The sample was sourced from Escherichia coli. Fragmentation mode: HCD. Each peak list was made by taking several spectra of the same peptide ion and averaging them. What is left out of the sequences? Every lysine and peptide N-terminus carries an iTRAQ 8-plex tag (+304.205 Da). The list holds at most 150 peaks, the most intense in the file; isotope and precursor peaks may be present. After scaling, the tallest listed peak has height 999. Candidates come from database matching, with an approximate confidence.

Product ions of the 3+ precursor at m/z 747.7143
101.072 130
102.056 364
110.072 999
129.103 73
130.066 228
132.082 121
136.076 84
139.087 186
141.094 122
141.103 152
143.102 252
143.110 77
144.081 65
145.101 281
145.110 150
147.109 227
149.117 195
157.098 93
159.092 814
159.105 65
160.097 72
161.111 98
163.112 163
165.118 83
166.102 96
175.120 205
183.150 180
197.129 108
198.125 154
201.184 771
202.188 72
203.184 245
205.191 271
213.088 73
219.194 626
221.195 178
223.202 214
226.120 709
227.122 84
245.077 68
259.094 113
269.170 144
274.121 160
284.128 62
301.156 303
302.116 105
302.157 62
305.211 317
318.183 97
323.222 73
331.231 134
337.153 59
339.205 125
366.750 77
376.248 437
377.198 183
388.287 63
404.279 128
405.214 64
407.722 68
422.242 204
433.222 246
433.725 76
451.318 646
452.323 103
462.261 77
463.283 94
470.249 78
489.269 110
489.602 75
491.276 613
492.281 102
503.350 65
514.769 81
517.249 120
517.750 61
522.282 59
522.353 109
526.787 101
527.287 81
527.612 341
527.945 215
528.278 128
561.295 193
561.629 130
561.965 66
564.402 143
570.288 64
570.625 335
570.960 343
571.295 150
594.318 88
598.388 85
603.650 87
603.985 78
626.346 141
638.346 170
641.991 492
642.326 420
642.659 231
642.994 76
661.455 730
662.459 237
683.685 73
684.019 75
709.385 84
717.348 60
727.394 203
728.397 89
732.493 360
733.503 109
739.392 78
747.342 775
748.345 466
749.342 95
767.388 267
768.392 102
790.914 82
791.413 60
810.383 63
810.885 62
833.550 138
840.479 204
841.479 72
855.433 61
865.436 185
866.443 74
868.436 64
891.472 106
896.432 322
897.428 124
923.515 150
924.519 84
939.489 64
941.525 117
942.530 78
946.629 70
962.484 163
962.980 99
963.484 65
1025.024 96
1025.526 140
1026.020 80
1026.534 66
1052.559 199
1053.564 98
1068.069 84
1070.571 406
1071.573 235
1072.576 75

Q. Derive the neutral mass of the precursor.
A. The m/z less the proton mass (1.00728), all multiplied by 3, is 2240.121 Da.

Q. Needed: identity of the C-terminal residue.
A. Leucine or isoleucine, symbol L/I.

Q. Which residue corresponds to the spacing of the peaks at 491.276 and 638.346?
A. The residue mass of phenylalanine (F) is 147.068, which matches the gap of 147.070.

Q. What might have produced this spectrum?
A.
  ADFEEHKDEVDWL	0.99

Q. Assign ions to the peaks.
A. 102.056 E immonium, 110.072 H immonium, 159.092 W immonium, 160.097 W immonium 13C, 305.211 tag ion, 318.183 y2, 376.248 b1, 463.283 a2, 491.276 b2, 492.281 b2 13C, 517.249 b6(2+), 517.750 b6(2+) 13C, 638.346 b3, 739.392 a4, 767.388 b4, 768.392 b4 13C, 790.914 b8(2+), 791.413 b8(2+) 13C, 855.433 b9(2+), 868.436 a5, 896.432 b5, 897.428 b5 13C, 962.484 b11(2+), 962.980 b11(2+) 13C, 963.484 b11(2+) 13C2

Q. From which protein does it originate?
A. Ribosomal large subunit pseudouridine synthase D (rluD, P33643), residues 314 to 326.

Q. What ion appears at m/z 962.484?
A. The peak at m/z 962.484 is assigned to b11(2+), which represents the first 11 residues (ADFEEHKDEVD), charge 2+.

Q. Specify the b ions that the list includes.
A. b1, b2, b3, b4, b5, b6, b8, b9 and b11.